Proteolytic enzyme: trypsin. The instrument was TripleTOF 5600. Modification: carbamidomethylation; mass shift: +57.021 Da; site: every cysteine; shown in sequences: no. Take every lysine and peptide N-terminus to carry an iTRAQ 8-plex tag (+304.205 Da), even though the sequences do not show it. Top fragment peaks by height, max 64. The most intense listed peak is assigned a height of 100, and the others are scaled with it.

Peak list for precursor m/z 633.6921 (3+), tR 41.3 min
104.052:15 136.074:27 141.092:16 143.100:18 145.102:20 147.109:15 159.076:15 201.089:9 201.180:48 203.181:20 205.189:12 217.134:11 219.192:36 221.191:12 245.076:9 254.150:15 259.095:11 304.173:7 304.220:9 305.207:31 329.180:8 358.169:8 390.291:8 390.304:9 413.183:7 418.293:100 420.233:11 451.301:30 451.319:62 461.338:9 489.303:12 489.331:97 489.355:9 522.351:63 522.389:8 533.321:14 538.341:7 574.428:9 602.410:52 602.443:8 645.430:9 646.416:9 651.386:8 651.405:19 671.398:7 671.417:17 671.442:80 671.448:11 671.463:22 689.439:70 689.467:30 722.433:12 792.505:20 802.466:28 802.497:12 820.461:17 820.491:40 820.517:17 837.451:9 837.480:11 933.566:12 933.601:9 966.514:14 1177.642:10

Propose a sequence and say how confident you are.
IALSMIEDAEAK (prob. 99%)

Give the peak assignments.
  418.293 b1
  489.331 b2
  671.442 b4-H2O
  689.439 b4
  522.351 y2
  451.319 y1
  602.410 b3
  820.491 b5
  802.466 b5-H2O
  651.405 y3
  104.052 M immonium
  966.514 y6
  722.433 y4
  933.566 b6
  1177.642 b8
  245.076 int ED
  574.428 a3
  837.451 y5
  390.304 a1
  461.338 a2

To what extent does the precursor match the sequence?
Calc. m/z 633.6954, error -5.2 ppm.

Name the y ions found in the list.
y1, y2, y3, y4, y5 and y6.

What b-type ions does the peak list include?
b1, b2, b3, b4, b5, b6 and b8.